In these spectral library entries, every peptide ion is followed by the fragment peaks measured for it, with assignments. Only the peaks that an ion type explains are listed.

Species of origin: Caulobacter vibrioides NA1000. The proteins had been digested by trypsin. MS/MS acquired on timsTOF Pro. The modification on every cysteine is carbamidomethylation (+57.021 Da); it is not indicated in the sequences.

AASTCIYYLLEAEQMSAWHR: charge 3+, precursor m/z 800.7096
(212.101,10) b3-H2O
(230.111,8) b3
(313.146,10) b4-H2O
(462.205,9) internal STCI
(498.254,43) y3
(604.269,10) b6
(622.775,14) y10 2+
(656.324,57) y5
(735.867,23) y12 2+
(767.340,13) b7
(787.368,41) y6
(817.390,22) y13 2+
(817.892,40) y13 2+ 13C
(915.433,34) y7
(1035.488,28) y16 2+
(1035.986,44) y16 2+ 13C
(1043.466,32) b9
(1077.496,8) y17-NH3 2+
(1129.526,49) y18 2+
(1244.550,53) y10
(1357.637,31) y11
(1796.842,100) y14
(1909.923,84) y15
(2051.930,17) y16-H2O
(2071.942,37) b18-NH3
(2171.013,30) y17
(2329.095,15) y19
Match confidence: confident

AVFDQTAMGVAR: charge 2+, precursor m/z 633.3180
(246.153,15) y2
(318.179,12) b3
(391.162,10) internal FDQ
(402.245,57) y4
(408.212,12) y8-H2O 2+
(533.278,31) y5
(539.255,30) y10-H2O 2+
(561.268,8) b5
(588.786,9) y11-H2O 2+
(604.320,60) y6
(624.314,10) precursor-H2O 2+
(662.303,12) b6
(705.373,100) y7
(715.340,11) b7-H2O
(816.406,20) y8-NH3
(833.424,72) y8
(931.425,25) y9-NH3
(948.455,35) y9
(1078.510,29) y10-NH3
(1095.527,26) y10
Match confidence: confident

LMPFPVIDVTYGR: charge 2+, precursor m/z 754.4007
(217.132,10) internal PF-CO
(245.126,3) internal PF
(342.181,4) b3
(395.203,2) y3
(461.256,3) a4
(489.260,3) b4
(496.253,2) y4
(583.811,8) y10 2+
(595.322,4) y5
(632.341,27) y11 2+
(710.347,10) y6
(745.400,1) precursor-H2O 2+
(806.413,1) y7-NH3
(823.429,15) y7
(922.506,4) y8
(1019.552,100) y9
(1166.620,5) y10
(1263.677,58) y11
(1394.709,8) y12
Match confidence: confident